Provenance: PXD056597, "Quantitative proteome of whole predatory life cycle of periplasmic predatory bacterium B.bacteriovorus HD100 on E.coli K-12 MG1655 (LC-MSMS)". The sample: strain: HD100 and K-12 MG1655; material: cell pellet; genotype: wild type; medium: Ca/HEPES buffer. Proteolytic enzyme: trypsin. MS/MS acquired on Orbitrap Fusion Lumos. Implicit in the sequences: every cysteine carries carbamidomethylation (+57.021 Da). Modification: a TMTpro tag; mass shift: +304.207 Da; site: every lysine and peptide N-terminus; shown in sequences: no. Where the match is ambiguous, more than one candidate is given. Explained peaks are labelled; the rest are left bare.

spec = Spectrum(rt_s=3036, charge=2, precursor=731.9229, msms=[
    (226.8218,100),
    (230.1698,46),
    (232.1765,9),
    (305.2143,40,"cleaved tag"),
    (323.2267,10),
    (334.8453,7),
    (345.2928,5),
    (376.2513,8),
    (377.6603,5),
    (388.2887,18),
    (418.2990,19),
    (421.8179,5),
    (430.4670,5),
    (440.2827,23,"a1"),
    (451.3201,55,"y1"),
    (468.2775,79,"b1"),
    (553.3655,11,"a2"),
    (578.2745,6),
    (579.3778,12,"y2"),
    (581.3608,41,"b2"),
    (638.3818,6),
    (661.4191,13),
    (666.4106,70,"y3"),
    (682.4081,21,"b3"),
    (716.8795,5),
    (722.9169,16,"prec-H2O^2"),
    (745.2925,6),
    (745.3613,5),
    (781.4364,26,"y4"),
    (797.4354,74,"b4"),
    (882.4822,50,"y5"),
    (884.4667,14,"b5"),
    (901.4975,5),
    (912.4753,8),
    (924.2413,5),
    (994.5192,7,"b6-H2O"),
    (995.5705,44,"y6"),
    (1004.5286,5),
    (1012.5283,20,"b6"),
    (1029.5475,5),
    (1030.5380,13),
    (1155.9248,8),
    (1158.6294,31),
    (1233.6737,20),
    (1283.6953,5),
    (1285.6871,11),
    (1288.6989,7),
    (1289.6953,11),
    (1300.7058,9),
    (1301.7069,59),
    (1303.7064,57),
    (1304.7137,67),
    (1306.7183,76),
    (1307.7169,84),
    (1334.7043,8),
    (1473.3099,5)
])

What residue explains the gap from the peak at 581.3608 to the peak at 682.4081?
A residue mass of 101.0477, that of threonine (T), matches the observed gap of 101.0473.

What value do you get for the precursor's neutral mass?
Neutral mass: 1461.831 Da; formula: (m/z − 1.00728) × 2.

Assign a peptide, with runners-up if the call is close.
YLTDSQK
Assignment confidence: 99%

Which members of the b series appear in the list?
b1, b2, b3, b4, b5 and b6.